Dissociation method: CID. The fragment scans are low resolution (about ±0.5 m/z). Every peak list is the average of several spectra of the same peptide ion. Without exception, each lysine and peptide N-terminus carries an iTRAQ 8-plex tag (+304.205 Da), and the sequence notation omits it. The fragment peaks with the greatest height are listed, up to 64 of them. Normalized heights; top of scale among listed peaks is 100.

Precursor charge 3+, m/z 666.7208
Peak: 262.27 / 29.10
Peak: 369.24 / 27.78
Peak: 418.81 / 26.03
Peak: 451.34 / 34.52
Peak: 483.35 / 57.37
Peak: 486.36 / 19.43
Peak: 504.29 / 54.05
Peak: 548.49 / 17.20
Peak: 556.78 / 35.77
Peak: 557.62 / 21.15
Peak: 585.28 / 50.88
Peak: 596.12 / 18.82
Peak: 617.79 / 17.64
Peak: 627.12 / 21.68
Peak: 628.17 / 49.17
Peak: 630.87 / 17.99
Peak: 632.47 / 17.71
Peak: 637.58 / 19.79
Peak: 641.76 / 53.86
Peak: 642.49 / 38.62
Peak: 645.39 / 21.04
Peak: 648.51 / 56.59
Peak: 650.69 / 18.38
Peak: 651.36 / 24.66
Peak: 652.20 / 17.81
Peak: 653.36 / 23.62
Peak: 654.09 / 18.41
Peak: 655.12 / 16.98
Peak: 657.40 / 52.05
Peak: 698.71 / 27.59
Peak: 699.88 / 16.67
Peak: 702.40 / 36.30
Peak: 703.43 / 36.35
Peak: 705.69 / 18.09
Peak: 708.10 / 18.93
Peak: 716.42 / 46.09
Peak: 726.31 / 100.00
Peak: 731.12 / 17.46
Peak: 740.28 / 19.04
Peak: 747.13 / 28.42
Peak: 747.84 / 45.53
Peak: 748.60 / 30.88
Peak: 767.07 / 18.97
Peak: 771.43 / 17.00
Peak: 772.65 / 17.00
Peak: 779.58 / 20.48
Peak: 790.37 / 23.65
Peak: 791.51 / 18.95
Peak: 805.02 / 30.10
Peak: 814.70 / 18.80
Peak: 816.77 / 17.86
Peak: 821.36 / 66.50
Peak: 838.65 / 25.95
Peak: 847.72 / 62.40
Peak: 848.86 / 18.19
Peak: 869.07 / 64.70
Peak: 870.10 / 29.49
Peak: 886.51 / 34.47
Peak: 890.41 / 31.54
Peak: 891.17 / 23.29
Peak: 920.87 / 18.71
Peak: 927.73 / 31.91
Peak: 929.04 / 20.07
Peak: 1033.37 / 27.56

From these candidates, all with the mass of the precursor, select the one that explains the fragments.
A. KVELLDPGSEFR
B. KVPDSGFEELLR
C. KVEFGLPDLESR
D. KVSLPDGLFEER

Final answer: C, KVEFGLPDLESR. Matching b and y ions: 12 for A, 3 for B, 14 for C and 5 for D.

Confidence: 99%
Matched peaks:
262.27: y2
369.24: b1++
418.81: b2++
483.35: b3++
486.36: y4-H2O
504.29: y4
641.76: b6++
716.42: y6
747.84: b8++
869.07: b10++
886.51: y8
1033.37: y9